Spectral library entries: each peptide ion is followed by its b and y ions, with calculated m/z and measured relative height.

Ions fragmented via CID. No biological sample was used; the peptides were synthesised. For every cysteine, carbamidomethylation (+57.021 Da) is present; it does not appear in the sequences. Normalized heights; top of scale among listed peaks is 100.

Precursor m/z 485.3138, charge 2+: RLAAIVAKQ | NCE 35
[695.456,100] = b7
[823.551,68] = b8
[624.419,60] = b6
[525.351,20] = b5
[275.171,13] = y2
[147.076,11] = y1
[346.208,11] = y3
[445.277,8] = y4
[412.267,6] = b4
[312.713,2] = b6^2
[348.232,2] = b7^2
[341.230,1] = b3
[558.361,1] = y5
[813.519,1] = y8

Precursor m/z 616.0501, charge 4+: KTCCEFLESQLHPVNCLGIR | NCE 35
[761.893,100] = y13^2
[697.372,60] = y12^2
[589.827,46] = y10^2
[818.435,34] = y14^2
[826.322,26] = b6
[668.631,21] = b16^3
[470.207,18] = b7^2
[345.224,17] = y3
[594.982,16] = y15^3
[534.728,15] = b8^2
[578.244,15] = b9^2
[698.815,14] = b11^2
[642.273,13] = b10^2
[679.254,12] = b5
[763.027,12] = b19^3
[1002.442,12] = b16^2
[545.959,11] = y14^3
[508.265,10] = y13^3
[653.856,10] = y11^2
[458.309,9] = y4
[706.325,9] = b17^3
[939.406,9] = b7
[355.859,6] = y9^3
[413.665,6] = b6^2
[637.996,6] = y16^3
[891.970,6] = y15^2
[956.491,6] = y16^2
[465.250,5] = y12^3
[533.285,5] = y9^2
[390.181,4] = b3
[922.427,4] = b15^2
[340.131,3] = b5^2
[550.211,3] = b4
[732.382,3] = y6
[744.683,3] = y18^3
[767.345,3] = b12^2
[831.451,3] = y7
[865.405,3] = b14^2
[928.503,3] = y8
[1068.449,3] = b8
[464.755,2] = y8^2
[544.250,2] = b13^3
[691.340,2] = y17^3
[778.366,2] = y19^3
[815.871,2] = b13^2
[416.229,1] = y7^2
[725.332,1] = b18^3

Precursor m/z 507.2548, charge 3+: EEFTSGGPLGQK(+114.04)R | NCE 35
[557.802,100] = y10^2
[463.762,90] = y8^2
[631.336,38] = y11^2
[435.251,31] = y7^2
[406.741,21] = y6^2
[602.337,20] = y4
[301.672,12] = y4^2
[545.315,5] = y3
[417.257,4] = y2
[259.092,2] = b2
[715.421,2] = y5
[175.119,1] = y1
[358.214,1] = y5^2
[406.161,1] = b3
[651.262,1] = b6

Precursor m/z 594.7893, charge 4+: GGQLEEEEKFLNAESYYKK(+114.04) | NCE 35
[712.016,100] = y16^3
[674.321,33] = y15^3
[754.702,27] = y17^3
[558.770,26] = y8^2
[552.314,24] = y3
[802.409,23] = y5
[631.307,19] = y14^3
[630.809,14] = b11^2
[706.000,14] = b18^3
[723.349,14] = b13^2
[715.377,12] = y4
[401.708,11] = y5^2
[243.109,10] = b3
[688.846,10] = y10^2
[574.267,9] = b10^2
[687.830,9] = b12^2
[356.193,8] = b4
[501.748,8] = y7^2
[615.312,8] = y9^2
[787.870,8] = b14^2
[545.279,7] = y12^3
[485.235,6] = b5
[743.321,6] = b7
[358.192,5] = y4^2
[502.265,5] = y11^3
[389.251,4] = y2
[500.733,4] = b9^2
[831.386,4] = b15^2
[946.457,4] = y14^2
[261.156,3] = y1
[466.230,3] = y6^2
[773.709,3] = y18^3
[881.936,3] = y13^2
[931.452,3] = y6
[311.156,2] = y6^3
[372.849,2] = y8^3
[410.544,2] = y9^3
[459.566,2] = y10^3
[588.293,2] = y13^3
[614.278,2] = b6
[872.363,2] = b8
[1002.489,2] = y7
[1147.527,2] = b10
[912.918,1] = b16^2
[1000.458,1] = b9
[1260.611,1] = b11

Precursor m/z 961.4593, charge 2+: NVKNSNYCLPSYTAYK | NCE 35
[829.409,100] = y7
[854.904,92] = y14^2
[1580.705,35] = y13
[1093.510,32] = b9
[1102.524,32] = y9
[1466.662,23] = y12
[942.493,22] = y8
[1265.587,21] = y10
[904.438,13] = y15^2
[1379.630,11] = y11
[482.261,7] = y4
[820.395,7] = b7
[1440.658,6] = b12
[456.257,5] = b4
[645.324,5] = y5
[657.331,5] = b6
[732.356,5] = y6
[1612.742,5] = b14
[381.213,4] = y3
[733.835,4] = y12^2
[980.425,4] = b8
[310.176,3] = y2
[543.289,3] = b5
[888.406,3] = b15^2
[1541.705,3] = b13
[1708.800,3] = y14
[1775.806,3] = b15
[342.214,2] = b3
[790.856,2] = y13^2
[1277.594,2] = b11
[639.301,1] = b11^2
[1190.562,1] = b10